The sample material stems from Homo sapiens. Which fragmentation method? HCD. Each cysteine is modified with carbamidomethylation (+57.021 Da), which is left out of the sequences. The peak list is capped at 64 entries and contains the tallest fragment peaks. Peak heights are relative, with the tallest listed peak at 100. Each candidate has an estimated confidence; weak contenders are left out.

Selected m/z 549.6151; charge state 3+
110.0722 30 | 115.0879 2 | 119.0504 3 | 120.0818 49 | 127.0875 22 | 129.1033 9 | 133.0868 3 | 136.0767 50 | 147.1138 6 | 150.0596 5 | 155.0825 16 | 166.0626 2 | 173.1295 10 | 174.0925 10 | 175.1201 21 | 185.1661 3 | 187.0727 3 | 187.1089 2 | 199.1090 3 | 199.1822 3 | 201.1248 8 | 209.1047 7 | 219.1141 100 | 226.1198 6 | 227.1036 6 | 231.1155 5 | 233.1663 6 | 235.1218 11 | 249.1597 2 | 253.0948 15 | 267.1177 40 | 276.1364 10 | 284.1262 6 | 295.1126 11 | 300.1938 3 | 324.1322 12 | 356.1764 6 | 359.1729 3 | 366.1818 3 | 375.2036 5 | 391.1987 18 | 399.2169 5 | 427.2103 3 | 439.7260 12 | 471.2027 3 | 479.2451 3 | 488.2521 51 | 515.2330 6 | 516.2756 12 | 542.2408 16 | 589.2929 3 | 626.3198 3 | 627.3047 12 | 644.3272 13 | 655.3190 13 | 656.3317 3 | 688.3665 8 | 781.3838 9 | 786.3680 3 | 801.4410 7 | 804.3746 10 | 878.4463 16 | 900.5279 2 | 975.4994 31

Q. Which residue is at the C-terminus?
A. Arginine, i.e. R.

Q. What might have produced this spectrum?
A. {"GPEGAFLPPHQGFHR": "99%"}

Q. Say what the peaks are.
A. 110.0722 Imm-H; 120.0818 Imm-F; 127.0875 a2; 155.0825 b2; 175.1201 y1; 187.0727 internal EG; 199.1090 internal PE-CO; 219.1141 internal AF; 227.1036 internal PE; 235.1218 internal PH; 276.1364 internal GAF; 284.1262 b3; 391.1987 y6^2; 439.7260 y7^2; 488.2521 y8^2; 516.2756 y4; 627.3047 y5-NH3; 644.3272 y5; 781.3838 y6; 878.4463 y7; 975.4994 y8

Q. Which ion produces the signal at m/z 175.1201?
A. Ion y1 is the peak at m/z 175.1201: the last residue (R), charge 1+.

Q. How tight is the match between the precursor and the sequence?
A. m/z (calc) = 549.6111; error = +7.3 ppm.

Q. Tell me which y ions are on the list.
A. y1, y4, y5, y6, y7 and y8.